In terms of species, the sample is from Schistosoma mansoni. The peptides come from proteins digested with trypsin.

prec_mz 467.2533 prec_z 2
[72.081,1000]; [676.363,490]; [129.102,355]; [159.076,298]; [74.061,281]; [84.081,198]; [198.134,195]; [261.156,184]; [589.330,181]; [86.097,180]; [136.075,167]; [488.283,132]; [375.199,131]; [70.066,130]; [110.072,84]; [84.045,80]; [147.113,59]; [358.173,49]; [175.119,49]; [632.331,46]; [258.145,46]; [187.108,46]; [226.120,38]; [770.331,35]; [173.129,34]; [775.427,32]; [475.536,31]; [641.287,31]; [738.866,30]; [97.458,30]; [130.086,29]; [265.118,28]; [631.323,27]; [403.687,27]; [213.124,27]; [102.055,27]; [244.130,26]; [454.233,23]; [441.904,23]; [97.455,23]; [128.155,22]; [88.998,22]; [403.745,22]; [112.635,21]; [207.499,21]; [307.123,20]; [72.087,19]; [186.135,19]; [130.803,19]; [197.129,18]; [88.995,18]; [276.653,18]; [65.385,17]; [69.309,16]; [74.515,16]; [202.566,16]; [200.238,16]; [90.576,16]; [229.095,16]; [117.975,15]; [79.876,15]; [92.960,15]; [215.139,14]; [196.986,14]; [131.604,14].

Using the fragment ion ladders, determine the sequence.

Given a precursor m/z of 467.2533 and a charge of 2+, the neutral mass equals 932.492 Da.

With water plus a proton (19.018) as the starting point, the y ladder from the C-terminus reads:
y1 147.113: +128.095 = K
y2 261.156: +114.043 = N
y3 375.199: +114.043 = N
y4 488.283: +113.084 = L/I
y5 589.330: +101.047 = T
y6 676.363: +87.033 = S
y7 775.427: +99.064 = V
Spacing between the final y ion and MH+: 158.07 = a gap (could be A + S, or G + T, in either order)

With a proton (1.007) as the starting point, the b ladder from the N-terminus reads:
b2 159.076: +158.069 = a gap (could be A + S, or G + T, in either order)
b3 258.145: +99.069 = V

That gives (158.069 Da)VSTLNNK; these steps do not settle the rest. Any L could be I.

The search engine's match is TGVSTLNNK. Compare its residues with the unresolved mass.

TG accounts for the 158.069 gap (calc. 158.069).
The whole peptide comes to 932.493 Da, against 932.492 measured.

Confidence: 0.99
Peak labels: 72.081 -> Imm-V; 74.061 -> a(1); 84.081 -> Imm-K-NH3; 86.097 -> Imm-L/I; 129.102 -> y(1)-H2O; 130.086 -> y(1)-NH3; 147.113 -> y(1); 159.076 -> b(2); 187.108 -> int VS; 197.129 -> int TL-H2O; 215.139 -> int TL; 229.095 -> int NN; 244.130 -> y(2)-NH3; 258.145 -> b(3); 261.156 -> y(2); 358.173 -> y(3)-NH3; 375.199 -> y(3); 488.283 -> y(4); 589.330 -> y(5); 676.363 -> y(6); 775.427 -> y(7)